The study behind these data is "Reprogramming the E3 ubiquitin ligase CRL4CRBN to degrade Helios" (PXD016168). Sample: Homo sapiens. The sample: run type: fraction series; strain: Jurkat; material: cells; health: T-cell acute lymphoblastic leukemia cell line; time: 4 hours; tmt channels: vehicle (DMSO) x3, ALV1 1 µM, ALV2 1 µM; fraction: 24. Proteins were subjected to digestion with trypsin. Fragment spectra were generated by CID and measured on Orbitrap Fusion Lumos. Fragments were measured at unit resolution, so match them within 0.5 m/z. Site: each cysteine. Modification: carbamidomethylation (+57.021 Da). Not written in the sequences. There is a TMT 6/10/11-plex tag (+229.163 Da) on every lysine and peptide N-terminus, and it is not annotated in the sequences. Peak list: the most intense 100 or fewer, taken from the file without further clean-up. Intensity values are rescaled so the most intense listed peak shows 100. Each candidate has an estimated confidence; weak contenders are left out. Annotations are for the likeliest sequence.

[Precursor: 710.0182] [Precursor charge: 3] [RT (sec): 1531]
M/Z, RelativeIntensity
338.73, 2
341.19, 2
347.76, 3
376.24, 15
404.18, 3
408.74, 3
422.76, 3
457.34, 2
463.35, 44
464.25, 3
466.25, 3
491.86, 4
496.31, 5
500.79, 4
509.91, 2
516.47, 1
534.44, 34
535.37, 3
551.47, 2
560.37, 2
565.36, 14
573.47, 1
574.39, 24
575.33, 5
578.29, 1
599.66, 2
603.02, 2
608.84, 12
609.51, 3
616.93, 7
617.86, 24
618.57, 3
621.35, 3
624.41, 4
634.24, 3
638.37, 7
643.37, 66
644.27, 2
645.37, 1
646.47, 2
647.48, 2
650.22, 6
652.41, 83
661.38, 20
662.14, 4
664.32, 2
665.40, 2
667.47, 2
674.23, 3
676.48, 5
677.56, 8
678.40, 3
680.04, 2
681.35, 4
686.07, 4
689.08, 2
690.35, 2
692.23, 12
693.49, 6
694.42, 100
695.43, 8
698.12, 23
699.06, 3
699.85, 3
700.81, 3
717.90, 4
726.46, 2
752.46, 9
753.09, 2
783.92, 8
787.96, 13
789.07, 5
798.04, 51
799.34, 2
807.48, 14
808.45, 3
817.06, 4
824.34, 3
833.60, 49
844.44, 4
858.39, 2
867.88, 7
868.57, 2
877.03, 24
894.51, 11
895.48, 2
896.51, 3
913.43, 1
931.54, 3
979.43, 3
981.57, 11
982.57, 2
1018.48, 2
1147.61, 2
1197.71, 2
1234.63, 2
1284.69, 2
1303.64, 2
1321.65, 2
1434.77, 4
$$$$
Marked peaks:
y(4)++: 347.76
y(1): 376.24
b(5)++: 422.76
y(2): 463.35
y(2) isotope: 464.25
b(6)++: 466.25
b(2): 496.31
y(3): 534.44
y(3) isotope: 535.37
b(8)-H2O++: 565.36
b(8)++: 574.39
b(9)-H2O++: 608.84
b(9)++: 617.86
b(3): 624.41
b(10)-H2O++: 652.41
b(10)++: 661.38
y(4)-H2O: 676.48
b(4): 681.35
y(4): 694.42
y(4) isotope: 695.43
b(11)++: 717.90
y(12)++: 753.09
b(12)++: 798.04
y(5): 807.48
y(5) isotope: 808.45
y(13)++: 817.06
b(13)++: 833.60
b(5): 844.44
b(14)++: 877.03
y(6): 894.51
y(6) isotope: 895.48
b(6): 931.54
y(7): 981.57
y(7) isotope: 982.57
b(7): 1018.48
b(8): 1147.61
b(9): 1234.63
y(10): 1284.69
b(10): 1321.65
b(11): 1434.77
Putative IDs: {"EHQGYSSESSICASK": "99%"}
Chemical formula: C83[13C]8H144N22[15N]2O32S
Mass error: +0.9 ppm
Share of listed intensity explained: 68%
Cleavages seen: 13 of 14
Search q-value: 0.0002
Source protein: Zinc finger protein Rlf (RLF, Q13129)
Precursor neutral mass: 2127.033 Da
Residues whose order the peaks leave open: E1-H2